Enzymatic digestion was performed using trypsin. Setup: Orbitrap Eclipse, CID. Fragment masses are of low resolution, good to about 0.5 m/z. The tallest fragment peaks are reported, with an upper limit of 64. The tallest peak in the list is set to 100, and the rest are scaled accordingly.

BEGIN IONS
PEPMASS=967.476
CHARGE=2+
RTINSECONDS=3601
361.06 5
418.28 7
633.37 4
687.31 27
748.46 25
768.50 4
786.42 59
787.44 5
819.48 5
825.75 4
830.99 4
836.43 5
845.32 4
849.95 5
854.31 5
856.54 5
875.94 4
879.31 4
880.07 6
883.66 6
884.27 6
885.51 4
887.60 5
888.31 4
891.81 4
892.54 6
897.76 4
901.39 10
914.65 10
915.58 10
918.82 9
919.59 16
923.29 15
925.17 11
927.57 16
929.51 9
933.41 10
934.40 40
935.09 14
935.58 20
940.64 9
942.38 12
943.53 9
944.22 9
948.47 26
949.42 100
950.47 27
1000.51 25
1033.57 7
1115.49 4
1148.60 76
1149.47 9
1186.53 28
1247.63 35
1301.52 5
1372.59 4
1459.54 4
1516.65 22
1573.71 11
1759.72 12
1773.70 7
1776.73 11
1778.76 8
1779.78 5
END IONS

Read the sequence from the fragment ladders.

The precursor appears at m/z 967.476 with charge 2+; its neutral mass is 1932.937 Da.

The y-ion series, read from the C-terminus, with a start of 19.018 (water plus a proton):
y(n) 361.06: +342.04 = a gap (could be R + W, in either order)
y(n) 687.31: +326.25 = a mass that would fit Y + Y
y(n) 786.42: +99.11 = V
y(n) 901.39: +114.97 = D
y(n) 1000.51: +99.12 = V
y(n) 1115.49: +114.98 = D
y(n) 1186.53: +71.04 = A
y(n) 1301.52: +114.99 = D
y(n) 1372.59: +71.07 = A
y(n) 1459.54: +86.95 = S
y(n) 1516.65: +57.11 = G
Taking the last y ion from MH+ leaves 417.29 = L/I with the terminal +304.21

b series, read from the N-terminus, beginning at a proton (1.007):
b1 418.28: +417.27 = L/I with the terminal +304.21
b(n) 633.37: +215.09 = a gap (could be N + T, or Q + S, in either order)
b(n) 748.46: +115.09 = D
b(n) 819.48: +71.02 = A
b(n) 934.40: +114.92 = D
b(n) 1033.57: +99.17 = V
b(n) 1148.60: +115.03 = D
b(n) 1247.63: +99.03 = V
b(n) 1573.71: +326.08 = a mass that would fit Y + Y
b(n) 1759.72: +186.01 = a gap (could be W, or A + D, or E + G, or S + V, in either order)
Interval from the last b ion to the full peptide (MH+ less H2O): 156.21 = R

So far the sequence reads [TMTpro]-LGSADADVDV[gap 326.08][gap 186.01]R, with masses in place of the unread parts. L is written for L/I.

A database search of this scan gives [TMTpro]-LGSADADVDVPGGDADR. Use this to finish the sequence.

Gap 326.08 -> PGGD (326.123)
Gap 186.01 -> AD (186.064)
Peptide mass: 1932.935 Da (calculated).

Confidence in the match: 99%
Assignments:
* 1148.60 = b9
* 786.42 = y8
* 934.40 = b7
* 1247.63 = b10
* 1186.53 = y12
* 687.31 = y7
* 1000.51 = y10
* 748.46 = b5
* 1516.65 = y16
* 1759.72 = b16
* 1573.71 = b14
* 901.39 = y9
* 1149.47 = b9 isotope
* 418.28 = b1
* 1033.57 = b8
* 361.06 = y3
* 819.48 = b6
* 787.44 = y8 isotope
* 1301.52 = y13
* 1459.54 = y15
* 768.50 = y8-H2O
* 1372.59 = y14
* 1115.49 = y11
* 633.37 = b4